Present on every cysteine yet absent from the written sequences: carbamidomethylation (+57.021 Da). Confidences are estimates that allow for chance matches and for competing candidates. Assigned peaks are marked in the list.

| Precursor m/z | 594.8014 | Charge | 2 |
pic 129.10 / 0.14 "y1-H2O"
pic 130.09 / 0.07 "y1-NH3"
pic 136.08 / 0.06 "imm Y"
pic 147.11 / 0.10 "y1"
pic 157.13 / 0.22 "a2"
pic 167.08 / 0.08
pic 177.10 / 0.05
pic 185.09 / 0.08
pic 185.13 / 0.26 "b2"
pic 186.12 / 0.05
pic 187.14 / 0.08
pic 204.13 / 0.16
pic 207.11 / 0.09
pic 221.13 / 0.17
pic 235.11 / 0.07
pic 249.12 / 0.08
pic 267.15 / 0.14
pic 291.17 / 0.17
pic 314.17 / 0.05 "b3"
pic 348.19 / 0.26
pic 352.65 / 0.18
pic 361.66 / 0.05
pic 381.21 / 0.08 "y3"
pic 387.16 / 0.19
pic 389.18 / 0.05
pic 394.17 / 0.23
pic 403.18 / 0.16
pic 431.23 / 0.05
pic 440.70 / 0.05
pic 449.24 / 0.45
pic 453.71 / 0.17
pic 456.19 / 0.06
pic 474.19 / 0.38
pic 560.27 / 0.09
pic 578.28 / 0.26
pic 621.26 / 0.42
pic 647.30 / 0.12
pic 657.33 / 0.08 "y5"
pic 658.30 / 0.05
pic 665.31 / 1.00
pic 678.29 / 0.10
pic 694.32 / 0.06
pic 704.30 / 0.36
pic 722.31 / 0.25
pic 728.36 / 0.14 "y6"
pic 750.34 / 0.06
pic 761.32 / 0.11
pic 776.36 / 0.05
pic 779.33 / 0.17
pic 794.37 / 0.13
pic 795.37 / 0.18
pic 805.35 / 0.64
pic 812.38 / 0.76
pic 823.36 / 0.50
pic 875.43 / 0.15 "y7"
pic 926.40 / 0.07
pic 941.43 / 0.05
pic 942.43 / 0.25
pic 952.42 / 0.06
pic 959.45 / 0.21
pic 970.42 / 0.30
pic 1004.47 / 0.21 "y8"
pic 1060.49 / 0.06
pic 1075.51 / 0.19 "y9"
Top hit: IAEFAFEYAK (prob. 90%)
Modifications: none | Chemical formula: C58H81N11O16 | Monoisotopic mass: 1187.5863 Da | Explained intensity: 15% | Neutral mass: 1187.588 Da
Probably co-isolated: RDDSFTTFFSETGSGK (3+, m/z 594.61): y2 204.13, y3 291.17, b3 387.16, y5 449.24, b4 474.19, y6 578.28, b5 621.26, y7 665.31, b6 722.31, y8 812.38, b7 823.36, y9 959.45, b8 970.42

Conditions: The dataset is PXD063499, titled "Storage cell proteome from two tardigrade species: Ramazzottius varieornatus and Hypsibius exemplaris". Species in the dataset: Ramazzottius varieornatus and Hypsibius exemplaris. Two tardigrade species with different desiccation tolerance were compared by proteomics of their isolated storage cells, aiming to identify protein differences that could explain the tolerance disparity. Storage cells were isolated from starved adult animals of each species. Storage cells from 100 starved adults per replicate isolated in HBSS, filtered (35 µm), processed with iST kit (lysis, trypsin digestion); nanoLC C18 120 min gradient, Orbitrap Exploris 480 with FAIMS (CV -45/-60), DDA HCD. Sample conditions: material: storage cells; treatment: starved 48 h. Cleaved with trypsin. Mass spectrometer Orbitrap Exploris 480, fragmentation HCD.